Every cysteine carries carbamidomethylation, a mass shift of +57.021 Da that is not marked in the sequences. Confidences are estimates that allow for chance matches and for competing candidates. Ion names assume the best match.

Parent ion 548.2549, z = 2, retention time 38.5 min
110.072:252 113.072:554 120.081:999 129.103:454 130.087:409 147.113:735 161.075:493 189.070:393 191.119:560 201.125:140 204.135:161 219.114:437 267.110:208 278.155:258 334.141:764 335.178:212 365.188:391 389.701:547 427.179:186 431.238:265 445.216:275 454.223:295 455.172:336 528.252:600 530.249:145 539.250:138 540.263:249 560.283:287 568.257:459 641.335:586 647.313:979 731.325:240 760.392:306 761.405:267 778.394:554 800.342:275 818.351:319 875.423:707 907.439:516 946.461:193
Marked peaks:
147.113 → y_1
278.155 → y_2
365.188 → y_3
528.252 → y_4
641.335 → y_5
778.394 → y_6
389.701 → y_6(2+)
907.439 → y_7
454.223 → y_7(2+)
189.070 → b_2
455.172 → b_4
568.257 → b_5
731.325 → b_6
818.351 → b_7
129.103 → y_1-18
130.087 → y_1-17
445.216 → y_7-18(2+)
800.342 → b_7-18
161.075 → a_2
427.179 → a_4
540.263 → a_5
539.250 → parent-18(2+)
267.110 → int. EH
110.072 → H immonium
Putative IDs:
1. GMEHLYSMK	99%
PTMs: none; Molecular formula: C47H74N12O14S2; Theoretical neutral mass: 1094.4889 Da; Precursor error: +5.8 ppm; Explained intensity: 57%; Observed mass: 1094.495 Da; Order taken from the database: G1-M2

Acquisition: The specimen is from Homo sapiens. The proteins were cleaved with trypsin. How were the ions fragmented? By HCD.